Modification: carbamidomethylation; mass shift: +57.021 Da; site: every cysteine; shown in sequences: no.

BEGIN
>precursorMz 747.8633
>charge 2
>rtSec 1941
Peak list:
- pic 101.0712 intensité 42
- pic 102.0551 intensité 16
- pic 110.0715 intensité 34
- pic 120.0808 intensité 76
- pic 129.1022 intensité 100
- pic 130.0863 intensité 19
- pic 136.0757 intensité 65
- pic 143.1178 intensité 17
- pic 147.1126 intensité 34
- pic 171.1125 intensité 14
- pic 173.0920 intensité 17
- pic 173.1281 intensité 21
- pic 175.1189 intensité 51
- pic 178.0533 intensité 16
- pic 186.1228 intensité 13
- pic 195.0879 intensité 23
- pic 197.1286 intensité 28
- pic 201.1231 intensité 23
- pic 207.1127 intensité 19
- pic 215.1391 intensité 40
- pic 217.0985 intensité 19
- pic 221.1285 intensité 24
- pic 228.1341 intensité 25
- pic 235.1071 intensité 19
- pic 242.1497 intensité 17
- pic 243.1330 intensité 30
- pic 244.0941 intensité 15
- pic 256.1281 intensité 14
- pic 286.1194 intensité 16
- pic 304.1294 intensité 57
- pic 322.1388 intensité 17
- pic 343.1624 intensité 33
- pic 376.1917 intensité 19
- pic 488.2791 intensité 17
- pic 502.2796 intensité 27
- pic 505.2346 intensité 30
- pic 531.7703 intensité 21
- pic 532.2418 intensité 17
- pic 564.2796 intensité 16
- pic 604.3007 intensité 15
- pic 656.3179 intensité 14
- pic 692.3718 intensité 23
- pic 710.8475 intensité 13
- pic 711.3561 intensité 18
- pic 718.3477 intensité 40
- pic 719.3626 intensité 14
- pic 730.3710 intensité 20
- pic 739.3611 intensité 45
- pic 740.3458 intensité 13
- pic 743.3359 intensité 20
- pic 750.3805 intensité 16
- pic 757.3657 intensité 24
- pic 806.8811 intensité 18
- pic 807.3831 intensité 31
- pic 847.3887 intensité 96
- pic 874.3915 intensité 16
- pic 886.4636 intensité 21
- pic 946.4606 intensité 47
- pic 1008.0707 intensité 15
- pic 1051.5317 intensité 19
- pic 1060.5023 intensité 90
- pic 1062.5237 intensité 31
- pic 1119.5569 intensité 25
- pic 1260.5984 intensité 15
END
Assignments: y1 +R = 175.1189, y3 +SN = 376.1917, y4 +E = 505.2346, y5 +V = 604.3007, y6 +N = 718.3477, y7 +E = 847.3887, y8 +V = 946.4606, y9 +N = 1060.5023, y11 +SI = 1260.5984, b2 +FS = 235.1071, b3 +S = 322.1388, b2-H2O = 217.0985, b3-H2O = 304.1294, b5-NH3 = 532.2418, b8-NH3 = 874.3915, a2 = 207.1127, int NVE = 343.1624, immonium E = 102.0551, immonium F = 120.0808
Top hit: FSSINVENVESNR
Confidence in the match: high, 99%
Other candidates: n/a
Error: +0.7 ppm | Bonds covered: 10 of 12 | Precursor neutral mass: 1493.712 Da | Order not fixed by the main ion series: F1-S2, S11-N12

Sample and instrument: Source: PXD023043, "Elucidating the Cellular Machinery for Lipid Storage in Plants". The sample originates from Nicotiana benthamiana. Recorded for this sample: material: leaf GFP affinity capture eluate; extract: GFP-Trap pull-down, in-gel trypsin digest. Digestion protease: trypsin. Acquisition instrument: Q Exactive.